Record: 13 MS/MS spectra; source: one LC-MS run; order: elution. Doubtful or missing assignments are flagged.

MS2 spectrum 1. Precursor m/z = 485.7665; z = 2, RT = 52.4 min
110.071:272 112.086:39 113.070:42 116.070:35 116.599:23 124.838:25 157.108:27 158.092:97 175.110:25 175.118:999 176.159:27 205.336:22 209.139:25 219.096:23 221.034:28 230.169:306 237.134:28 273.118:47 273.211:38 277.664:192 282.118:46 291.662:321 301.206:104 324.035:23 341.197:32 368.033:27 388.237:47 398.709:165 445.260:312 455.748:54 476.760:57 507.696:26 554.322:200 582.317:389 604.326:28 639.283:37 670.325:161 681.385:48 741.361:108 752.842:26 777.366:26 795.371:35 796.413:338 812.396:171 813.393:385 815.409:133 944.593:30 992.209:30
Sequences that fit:
- [+229.1629]-ASGHVDR (70%)
Interpreted peaks:
y1: 175.12
b4: 582.32
b6: 796.41
b4^2: 291.66
b3: 445.26
tag ion: 230.17
H immonium: 110.07
a4: 554.32
b6^2: 398.71
y6: 670.33
b1: 301.21
y1-NH3: 158.09
p-H2O^2: 476.76
b5: 681.39
b2: 388.24
y2-NH3: 273.12
int. SGH: 282.12
R-NH3 immonium: 112.09
a1: 273.21
b5^2: 341.20
int. HV: 237.13
y1-H2O: 157.11
int. HV-CO: 209.14

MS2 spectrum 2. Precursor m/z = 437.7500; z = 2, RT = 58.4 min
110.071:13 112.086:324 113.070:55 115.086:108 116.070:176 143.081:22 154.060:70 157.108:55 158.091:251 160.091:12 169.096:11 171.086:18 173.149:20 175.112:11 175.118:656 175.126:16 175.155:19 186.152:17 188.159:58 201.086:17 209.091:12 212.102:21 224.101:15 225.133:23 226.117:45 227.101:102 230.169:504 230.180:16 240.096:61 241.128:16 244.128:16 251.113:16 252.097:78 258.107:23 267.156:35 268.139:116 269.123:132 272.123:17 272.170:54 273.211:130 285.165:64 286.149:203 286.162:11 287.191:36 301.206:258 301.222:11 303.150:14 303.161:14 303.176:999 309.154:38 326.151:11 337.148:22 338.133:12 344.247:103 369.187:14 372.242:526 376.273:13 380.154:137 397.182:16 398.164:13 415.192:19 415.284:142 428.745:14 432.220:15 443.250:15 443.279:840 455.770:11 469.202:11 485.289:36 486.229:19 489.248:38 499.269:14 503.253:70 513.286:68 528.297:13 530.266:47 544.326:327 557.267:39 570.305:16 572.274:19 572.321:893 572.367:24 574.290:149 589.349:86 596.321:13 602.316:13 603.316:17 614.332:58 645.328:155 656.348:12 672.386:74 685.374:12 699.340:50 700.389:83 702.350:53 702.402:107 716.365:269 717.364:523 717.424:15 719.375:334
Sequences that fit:
- [+229.1629]-AAAEAGR (65%)
Interpreted peaks:
y3: 303.18
b4: 572.32
b3: 443.28
y1: 175.12
b2: 372.24
tag ion: 230.17
a4: 544.33
R-NH3 immonium: 112.09
b1: 301.21
y1-NH3: 158.09
y3-NH3: 286.15
y6: 574.29
a3: 415.28
a1: 273.21
int. AA-CO: 115.09
a2: 344.25
y5: 503.25
y3-H2O: 285.17
int. EAG-H2O: 240.10
y1-H2O: 157.11
y6-NH3: 557.27
int. EAG: 258.11
int. AA: 143.08
y4-NH3: 415.19
y5-NH3: 486.23
int. AAE: 272.12
int. AE: 201.09
y4: 432.22
p-H2O^2: 428.75

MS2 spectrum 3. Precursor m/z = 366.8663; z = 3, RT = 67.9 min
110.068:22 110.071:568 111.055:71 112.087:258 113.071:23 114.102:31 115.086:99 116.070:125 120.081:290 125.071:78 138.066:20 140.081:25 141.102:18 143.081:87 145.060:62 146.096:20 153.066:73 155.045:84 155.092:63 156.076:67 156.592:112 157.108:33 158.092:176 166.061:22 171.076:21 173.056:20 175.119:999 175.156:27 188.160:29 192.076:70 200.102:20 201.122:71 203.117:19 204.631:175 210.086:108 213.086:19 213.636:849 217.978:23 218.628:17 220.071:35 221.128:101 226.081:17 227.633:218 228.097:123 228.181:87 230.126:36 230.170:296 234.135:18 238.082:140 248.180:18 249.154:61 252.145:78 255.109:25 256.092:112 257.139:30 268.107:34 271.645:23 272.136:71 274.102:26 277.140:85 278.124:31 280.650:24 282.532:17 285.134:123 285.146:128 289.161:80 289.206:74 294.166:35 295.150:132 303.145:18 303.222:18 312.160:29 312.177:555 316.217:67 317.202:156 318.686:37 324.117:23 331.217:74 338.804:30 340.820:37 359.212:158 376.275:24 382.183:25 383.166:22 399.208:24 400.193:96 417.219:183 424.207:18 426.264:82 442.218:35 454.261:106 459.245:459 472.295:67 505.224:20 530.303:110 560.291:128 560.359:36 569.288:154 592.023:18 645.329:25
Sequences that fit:
- [+229.1629]-SHDLQNR (85%)
Protein's organism: Chlamydomonas reinhardtii
Interpreted peaks:
y1: 175.12
H immonium: 110.07
tag ion: 230.17
R-NH3 immonium: 112.09
b2^2: 227.63
y3: 417.22
y1-NH3: 158.09
b1: 317.20
b3: 569.29
b3^2: 285.15
y4: 530.30
b2: 454.26
y3-NH3: 400.19
a2: 426.26
y2: 289.16
a1: 289.21
y2-NH3: 272.14
y1-H2O: 157.11
y4-NH3^2: 257.14
y5: 645.33
y3-H2O: 399.21
b2-H2O^2: 218.63

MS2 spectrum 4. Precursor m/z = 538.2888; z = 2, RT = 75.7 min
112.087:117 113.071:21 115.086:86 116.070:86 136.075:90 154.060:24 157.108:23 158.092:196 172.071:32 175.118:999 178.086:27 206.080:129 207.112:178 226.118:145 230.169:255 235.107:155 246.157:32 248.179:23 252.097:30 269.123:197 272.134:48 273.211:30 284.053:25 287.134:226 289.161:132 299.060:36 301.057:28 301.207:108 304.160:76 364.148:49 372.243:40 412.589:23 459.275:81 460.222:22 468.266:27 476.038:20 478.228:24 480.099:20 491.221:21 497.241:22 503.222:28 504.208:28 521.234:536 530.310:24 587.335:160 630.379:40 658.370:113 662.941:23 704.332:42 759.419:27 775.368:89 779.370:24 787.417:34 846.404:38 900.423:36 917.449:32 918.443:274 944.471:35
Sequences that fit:
- [+229.1629]-AASAGAEGGR (95%)
Protein's organism: Chlamydomonas reinhardtii
Interpreted peaks:
y1: 175.12
tag ion: 230.17
int. ASAG: 287.13
y1-NH3: 158.09
b5: 587.34
y3: 289.16
R-NH3 immonium: 112.09
b6: 658.37
b1: 301.21
y9: 775.37
b3: 459.28
y3-NH3: 272.13
y8: 704.33
a6: 630.38
b2: 372.24
b7: 787.42
a1: 273.21
a7: 759.42
b4: 530.31
y1-H2O: 157.11

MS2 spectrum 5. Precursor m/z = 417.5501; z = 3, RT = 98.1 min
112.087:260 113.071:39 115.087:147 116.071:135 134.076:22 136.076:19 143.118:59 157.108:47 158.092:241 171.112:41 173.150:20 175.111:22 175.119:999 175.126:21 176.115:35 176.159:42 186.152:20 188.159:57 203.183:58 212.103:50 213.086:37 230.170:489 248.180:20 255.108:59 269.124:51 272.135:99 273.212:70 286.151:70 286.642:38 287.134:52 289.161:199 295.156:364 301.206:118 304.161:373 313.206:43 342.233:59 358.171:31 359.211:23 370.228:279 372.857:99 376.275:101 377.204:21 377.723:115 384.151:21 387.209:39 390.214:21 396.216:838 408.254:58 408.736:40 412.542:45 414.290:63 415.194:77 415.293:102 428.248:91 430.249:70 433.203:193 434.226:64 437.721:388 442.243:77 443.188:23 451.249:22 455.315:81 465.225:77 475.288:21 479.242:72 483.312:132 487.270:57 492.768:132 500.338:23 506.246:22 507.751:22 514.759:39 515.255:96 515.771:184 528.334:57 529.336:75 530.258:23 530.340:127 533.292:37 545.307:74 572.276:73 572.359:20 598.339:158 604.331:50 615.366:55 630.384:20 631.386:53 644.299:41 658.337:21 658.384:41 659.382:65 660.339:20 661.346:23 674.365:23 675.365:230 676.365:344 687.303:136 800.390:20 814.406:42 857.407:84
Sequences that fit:
- [+229.1629]-M[+15.9949]GLDREER (90%)
Protein's organism: Chlamydomonas reinhardtii
Interpreted peaks:
y1: 175.12
p-CH4SO^3: 396.22
tag ion: 230.17
y7^2: 437.72
y2: 304.16
y4^2: 295.16
b2-CH4SO: 370.23
R-NH3 immonium: 112.09
y1-NH3: 158.09
y3: 433.20
b4-CH4SO: 598.34
y5-NH3: 687.30
b3-CH4SO: 483.31
y7-NH3: 857.41
y3-H2O: 415.19
int. GLDR: 442.24
y4-NH3: 572.28
y2-H2O: 286.15
b2: 434.23
y2-NH3: 287.13
y1-H2O: 157.11
y4-NH3^2: 286.64
b1: 377.20
y6-NH3: 800.39

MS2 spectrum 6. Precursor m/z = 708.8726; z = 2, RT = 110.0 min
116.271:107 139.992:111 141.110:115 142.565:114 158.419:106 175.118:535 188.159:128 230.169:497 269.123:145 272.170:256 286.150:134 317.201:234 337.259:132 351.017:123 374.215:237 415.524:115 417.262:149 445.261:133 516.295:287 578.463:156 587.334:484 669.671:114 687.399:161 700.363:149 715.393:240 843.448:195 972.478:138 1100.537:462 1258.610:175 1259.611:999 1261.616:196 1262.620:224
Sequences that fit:
- [+229.1629]-SQAAQQAEAQR (95%)
Protein's organism: Chlamydomonas reinhardtii
Interpreted peaks:
y1: 175.12
tag ion: 230.17
b4: 587.33
y10: 1100.54
b3: 516.30
b5: 715.39
y3: 374.22
b1: 317.20
b6: 843.45
a5: 687.40
p-NH3^2: 700.36
a2: 417.26
y9: 972.48
y2-NH3: 286.15
b2: 445.26

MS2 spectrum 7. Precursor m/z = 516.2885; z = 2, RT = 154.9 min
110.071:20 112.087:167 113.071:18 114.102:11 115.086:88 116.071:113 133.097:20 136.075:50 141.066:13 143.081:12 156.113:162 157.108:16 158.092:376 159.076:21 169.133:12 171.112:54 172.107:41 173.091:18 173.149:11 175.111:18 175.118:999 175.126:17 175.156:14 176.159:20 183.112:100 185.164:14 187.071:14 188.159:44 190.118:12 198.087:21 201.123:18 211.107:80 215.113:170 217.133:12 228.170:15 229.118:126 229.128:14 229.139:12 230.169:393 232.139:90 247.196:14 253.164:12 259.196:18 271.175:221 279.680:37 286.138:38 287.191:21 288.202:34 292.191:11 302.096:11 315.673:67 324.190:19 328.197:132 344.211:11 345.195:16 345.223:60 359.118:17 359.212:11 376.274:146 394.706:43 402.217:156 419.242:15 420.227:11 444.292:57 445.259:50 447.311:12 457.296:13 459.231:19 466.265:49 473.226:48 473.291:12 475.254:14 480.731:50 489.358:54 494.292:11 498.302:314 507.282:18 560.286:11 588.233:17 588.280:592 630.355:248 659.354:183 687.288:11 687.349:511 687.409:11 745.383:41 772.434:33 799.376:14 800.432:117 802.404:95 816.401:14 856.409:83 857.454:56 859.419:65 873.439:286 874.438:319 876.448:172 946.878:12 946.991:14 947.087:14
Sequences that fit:
- [+229.1629]-GDDAVLGR (75%)
Interpreted peaks:
y1: 175.12
b4: 588.28
b5: 687.35
tag ion: 230.17
y1-NH3: 158.09
y5-NH3: 498.30
y6: 630.36
a5: 659.35
y2-NH3: 215.11
R-NH3 immonium: 112.09
b2: 402.22
y3-NH3: 328.20
b6: 800.43
y2: 232.14
y3: 345.22
y4: 444.29
b7: 857.45
int. AV: 171.11
y7: 745.38
int. DAV: 286.14
a6: 772.43
b1: 287.19
int. DA-CO: 159.08
p-H2O^2: 507.28
a1: 259.20
y1-H2O: 157.11
int. DA: 187.07
a4: 560.29
int. DDA: 302.10

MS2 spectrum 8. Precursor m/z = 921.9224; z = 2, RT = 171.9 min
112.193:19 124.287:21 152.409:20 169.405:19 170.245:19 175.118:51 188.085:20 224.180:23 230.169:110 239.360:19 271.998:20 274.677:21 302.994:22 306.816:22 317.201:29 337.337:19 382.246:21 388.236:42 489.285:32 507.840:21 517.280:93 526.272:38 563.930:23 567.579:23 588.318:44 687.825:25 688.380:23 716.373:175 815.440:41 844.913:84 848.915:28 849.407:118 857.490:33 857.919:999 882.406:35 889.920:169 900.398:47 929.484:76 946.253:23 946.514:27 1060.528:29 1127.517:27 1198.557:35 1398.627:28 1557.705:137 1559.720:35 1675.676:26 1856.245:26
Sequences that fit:
- [+229.1629]-SAEAQVNMENAM[+15.9949]M[+15.9949]R (90%)
Protein's organism: Chlamydomonas reinhardtii
Interpreted peaks:
b5: 716.37
p-CH4SO^2: 889.92
tag ion: 230.17
b3: 517.28
b7: 929.48
y1: 175.12
b4: 588.32
b2: 388.24
b6: 815.44
a3: 489.29
b8: 1060.53
b1: 317.20
a5: 688.38

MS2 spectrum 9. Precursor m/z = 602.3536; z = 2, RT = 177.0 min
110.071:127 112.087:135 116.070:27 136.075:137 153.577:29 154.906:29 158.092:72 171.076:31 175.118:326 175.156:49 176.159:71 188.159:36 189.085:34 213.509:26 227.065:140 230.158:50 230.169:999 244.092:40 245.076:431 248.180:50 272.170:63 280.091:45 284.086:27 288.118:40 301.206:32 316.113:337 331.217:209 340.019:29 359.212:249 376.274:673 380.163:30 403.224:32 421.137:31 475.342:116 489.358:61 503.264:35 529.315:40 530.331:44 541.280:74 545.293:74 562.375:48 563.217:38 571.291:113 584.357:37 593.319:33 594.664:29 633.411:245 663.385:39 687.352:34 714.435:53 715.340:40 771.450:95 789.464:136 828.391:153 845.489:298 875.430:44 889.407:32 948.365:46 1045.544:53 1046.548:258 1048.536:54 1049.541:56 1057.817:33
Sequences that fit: not identified

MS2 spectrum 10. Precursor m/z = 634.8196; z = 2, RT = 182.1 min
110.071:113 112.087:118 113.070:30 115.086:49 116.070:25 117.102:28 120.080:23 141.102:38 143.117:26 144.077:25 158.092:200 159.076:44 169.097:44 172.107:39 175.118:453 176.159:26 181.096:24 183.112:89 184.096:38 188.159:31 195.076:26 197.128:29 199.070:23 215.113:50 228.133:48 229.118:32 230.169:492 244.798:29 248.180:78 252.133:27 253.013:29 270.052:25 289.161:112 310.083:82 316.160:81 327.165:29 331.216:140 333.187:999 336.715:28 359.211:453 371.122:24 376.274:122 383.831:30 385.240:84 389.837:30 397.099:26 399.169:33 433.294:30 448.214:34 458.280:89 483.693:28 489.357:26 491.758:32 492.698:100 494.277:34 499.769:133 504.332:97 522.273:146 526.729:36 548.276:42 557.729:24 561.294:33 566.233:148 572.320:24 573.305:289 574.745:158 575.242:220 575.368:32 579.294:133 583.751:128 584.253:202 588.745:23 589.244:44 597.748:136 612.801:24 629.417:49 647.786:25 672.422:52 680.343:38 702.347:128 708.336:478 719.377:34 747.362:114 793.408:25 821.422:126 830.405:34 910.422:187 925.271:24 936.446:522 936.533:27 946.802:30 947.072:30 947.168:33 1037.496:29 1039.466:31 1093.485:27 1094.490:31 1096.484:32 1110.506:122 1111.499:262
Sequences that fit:
- [+229.1629]-EYGELDTGR (95%)
Interpreted peaks:
y3: 333.19
b6: 936.45
tag ion: 230.17
b4: 708.34
y1: 175.12
b1: 359.21
y1-NH3: 158.09
y8: 910.42
b2: 522.27
a1: 331.22
b3: 579.29
b5: 821.42
R-NH3 immonium: 112.09
y7: 747.36
y3-NH3: 316.16
y2-NH3: 215.11
int. TG: 159.08
a4: 680.34
a2: 494.28
y4: 448.21
y5: 561.29
int. LD: 229.12
b7: 1037.50

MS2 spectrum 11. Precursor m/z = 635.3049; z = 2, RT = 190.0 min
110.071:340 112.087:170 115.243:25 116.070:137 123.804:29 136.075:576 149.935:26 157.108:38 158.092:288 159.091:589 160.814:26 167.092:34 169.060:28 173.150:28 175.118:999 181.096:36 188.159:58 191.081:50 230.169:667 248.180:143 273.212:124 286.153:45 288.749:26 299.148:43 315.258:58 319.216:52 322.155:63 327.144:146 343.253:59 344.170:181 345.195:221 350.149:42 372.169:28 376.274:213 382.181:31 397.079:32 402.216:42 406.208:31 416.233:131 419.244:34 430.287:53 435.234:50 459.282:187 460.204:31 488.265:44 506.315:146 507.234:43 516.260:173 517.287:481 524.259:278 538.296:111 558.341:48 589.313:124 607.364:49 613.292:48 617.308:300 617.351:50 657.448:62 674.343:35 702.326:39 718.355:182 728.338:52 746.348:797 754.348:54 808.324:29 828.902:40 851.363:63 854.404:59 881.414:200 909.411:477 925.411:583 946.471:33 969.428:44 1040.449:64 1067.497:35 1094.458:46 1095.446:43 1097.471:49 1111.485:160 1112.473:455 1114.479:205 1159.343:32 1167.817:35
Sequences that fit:
- [+229.1629]-DGNTEYWR (90%)
Protein's organism: Chlamydomonas reinhardtii
Interpreted peaks:
y1: 175.12
b5: 746.35
tag ion: 230.17
W immonium: 159.09
y7: 925.41
Y immonium: 136.08
b6: 909.41
b4: 617.31
y1-NH3: 158.09
y3: 524.26
b1: 345.20
a6: 881.41
a5: 718.36
y2-NH3: 344.17
b3: 516.26
R-NH3 immonium: 112.09
a4: 589.31
int. YW-CO: 322.16
y6-NH3: 851.36
y5: 754.35
b5-H2O: 728.34
a3: 488.27
y3-NH3: 507.23
int. YW: 350.15
b2: 402.22
y1-H2O: 157.11

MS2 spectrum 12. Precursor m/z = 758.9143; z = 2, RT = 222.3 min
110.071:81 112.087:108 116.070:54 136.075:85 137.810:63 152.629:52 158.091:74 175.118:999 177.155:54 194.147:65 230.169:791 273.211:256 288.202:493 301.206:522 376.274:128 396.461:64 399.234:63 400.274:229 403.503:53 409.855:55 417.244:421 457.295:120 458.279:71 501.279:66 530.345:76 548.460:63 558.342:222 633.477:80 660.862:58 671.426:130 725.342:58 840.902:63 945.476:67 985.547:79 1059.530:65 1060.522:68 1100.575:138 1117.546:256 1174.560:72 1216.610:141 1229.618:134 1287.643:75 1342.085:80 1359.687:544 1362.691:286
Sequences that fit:
- [+229.1629]-AVGTLGQEDELR (98%)
Protein's organism: Chlamydomonas reinhardtii
Interpreted peaks:
y1: 175.12
tag ion: 230.17
b1: 301.21
y2: 288.20
y3: 417.24
a1: 273.21
y10: 1117.55
b2: 400.27
b4: 558.34
y11: 1216.61
b9: 1100.58
b10: 1229.62
b5: 671.43
b3: 457.30
R-NH3 immonium: 112.09
b8: 985.55
a4: 530.35
y1-NH3: 158.09
y9: 1060.52
y3-H2O: 399.23

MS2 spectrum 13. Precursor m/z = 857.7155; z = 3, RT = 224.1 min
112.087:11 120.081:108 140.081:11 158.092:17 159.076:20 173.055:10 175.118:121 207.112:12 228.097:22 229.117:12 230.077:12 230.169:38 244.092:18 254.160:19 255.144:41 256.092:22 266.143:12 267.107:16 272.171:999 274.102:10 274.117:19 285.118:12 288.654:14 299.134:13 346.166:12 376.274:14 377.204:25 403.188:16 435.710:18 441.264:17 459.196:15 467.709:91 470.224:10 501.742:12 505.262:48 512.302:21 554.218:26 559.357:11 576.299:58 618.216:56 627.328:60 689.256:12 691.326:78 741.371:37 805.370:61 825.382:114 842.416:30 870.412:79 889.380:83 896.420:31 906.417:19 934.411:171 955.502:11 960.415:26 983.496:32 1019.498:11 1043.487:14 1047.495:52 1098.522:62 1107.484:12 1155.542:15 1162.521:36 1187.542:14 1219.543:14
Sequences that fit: unknown

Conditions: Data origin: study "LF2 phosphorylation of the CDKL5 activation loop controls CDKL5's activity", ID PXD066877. Derived from Chlamydomonas reinhardtii. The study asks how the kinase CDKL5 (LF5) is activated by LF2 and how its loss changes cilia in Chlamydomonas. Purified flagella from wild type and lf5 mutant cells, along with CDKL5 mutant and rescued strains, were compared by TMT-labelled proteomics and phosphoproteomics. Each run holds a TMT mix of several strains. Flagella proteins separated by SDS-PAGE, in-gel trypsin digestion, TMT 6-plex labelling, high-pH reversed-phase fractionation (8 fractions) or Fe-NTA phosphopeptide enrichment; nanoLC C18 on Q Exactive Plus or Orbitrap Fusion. The sample: method: TMT 6-plex, Q Exactive Plus. Peptides were generated by digestion with trypsin. Fragmentation technique: HCD.